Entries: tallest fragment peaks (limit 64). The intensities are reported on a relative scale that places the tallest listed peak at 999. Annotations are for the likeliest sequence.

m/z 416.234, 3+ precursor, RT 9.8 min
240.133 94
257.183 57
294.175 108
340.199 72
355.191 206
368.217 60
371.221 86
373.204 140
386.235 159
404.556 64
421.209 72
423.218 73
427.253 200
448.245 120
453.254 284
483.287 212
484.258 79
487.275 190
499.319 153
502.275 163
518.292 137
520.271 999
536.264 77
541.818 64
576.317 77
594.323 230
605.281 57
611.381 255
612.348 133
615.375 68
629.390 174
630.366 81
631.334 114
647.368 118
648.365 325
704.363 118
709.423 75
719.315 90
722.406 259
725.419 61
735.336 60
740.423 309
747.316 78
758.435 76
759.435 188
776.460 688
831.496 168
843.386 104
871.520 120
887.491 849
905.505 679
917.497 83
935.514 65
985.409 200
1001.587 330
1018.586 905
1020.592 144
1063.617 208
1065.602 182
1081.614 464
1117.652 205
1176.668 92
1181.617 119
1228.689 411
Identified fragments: 294.175 = y2 +KF; 423.218 = y3 +E; 520.271 = y4 +P; 648.365 = y5 +K; 776.460 = y6 +K; 905.505 = y7 +E; 453.254 = y7^2; 1018.586 = y8 +I; 340.199 = y8^3; 1117.652 = y9 +V; 1081.614 = b9; 631.334 = y5-NH3; 759.435 = y6-NH3; 887.491 = y7-H2O; 709.423 = b6-H2O; 935.514 = b8-H2O; 355.191 = internal KPE; 371.221 = internal IEK; 386.235 = internal EKK; 483.287 = internal EKKP; 499.319 = internal IEKK
Match: EVIEKKPEKF
Confidence in the match: 99%
Other candidates: none
PTMs: none; Monoisotopic mass: 1245.6969 Da; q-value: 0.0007; Measured neutral mass: 1245.680 Da

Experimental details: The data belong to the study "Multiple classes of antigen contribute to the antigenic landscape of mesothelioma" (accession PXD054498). organism=Homo sapiens. Experimental condition: material: pleural effusion cells; clinical group: epithelioid malignant pleural mesothelioma; extract: HLA class I peptides (W6/32 immunoprecipitation). Peptides analyzed as is, no protease digest. Measured on Bruker Daltonics timsTOF series.